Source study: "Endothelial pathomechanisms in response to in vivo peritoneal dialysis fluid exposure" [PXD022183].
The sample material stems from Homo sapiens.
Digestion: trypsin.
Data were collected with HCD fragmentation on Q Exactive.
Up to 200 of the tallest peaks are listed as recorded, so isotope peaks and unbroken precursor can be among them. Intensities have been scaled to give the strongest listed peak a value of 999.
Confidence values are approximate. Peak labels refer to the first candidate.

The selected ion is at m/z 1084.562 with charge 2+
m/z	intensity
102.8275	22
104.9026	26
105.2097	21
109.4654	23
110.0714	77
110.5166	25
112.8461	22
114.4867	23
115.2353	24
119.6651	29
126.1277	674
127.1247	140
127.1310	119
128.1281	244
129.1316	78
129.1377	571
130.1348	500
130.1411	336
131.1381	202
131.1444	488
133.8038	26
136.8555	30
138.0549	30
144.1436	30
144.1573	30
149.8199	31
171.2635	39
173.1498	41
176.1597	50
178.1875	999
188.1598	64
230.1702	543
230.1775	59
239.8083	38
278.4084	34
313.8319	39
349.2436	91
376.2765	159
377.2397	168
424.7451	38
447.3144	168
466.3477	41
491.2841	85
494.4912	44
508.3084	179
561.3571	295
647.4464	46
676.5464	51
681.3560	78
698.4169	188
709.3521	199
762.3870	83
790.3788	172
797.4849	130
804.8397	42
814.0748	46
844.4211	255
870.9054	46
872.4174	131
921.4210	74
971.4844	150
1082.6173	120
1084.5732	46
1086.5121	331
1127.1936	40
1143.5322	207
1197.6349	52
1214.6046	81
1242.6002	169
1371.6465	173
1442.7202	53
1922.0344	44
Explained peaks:
110.0714 immonium H
126.1277 tag reporter
127.1247 tag reporter
127.1310 tag reporter
128.1281 tag reporter
129.1316 tag reporter
129.1377 tag reporter
130.1348 tag reporter
130.1411 tag reporter
131.1381 tag reporter
131.1444 tag reporter
230.1702 intact tag
349.2436 a1
376.2765 y1
377.2397 b1
447.3144 y2
491.2841 b2
561.3571 y3
681.3560 a3
698.4169 y4
709.3521 b3
797.4849 y5
844.4211 a4
872.4174 b4
971.4844 b5
1082.6173 y8
1086.5121 b6
1143.5322 b7
1197.6349 y9
1214.6046 a8
1242.6002 b8
1371.6465 b9
What it could be:
  [TMT6plex]-FNW[Dioxidation]YVDGVEVHNAK[TMT6plex] [90%]
Backbone bonds with an ion: 13 of 13
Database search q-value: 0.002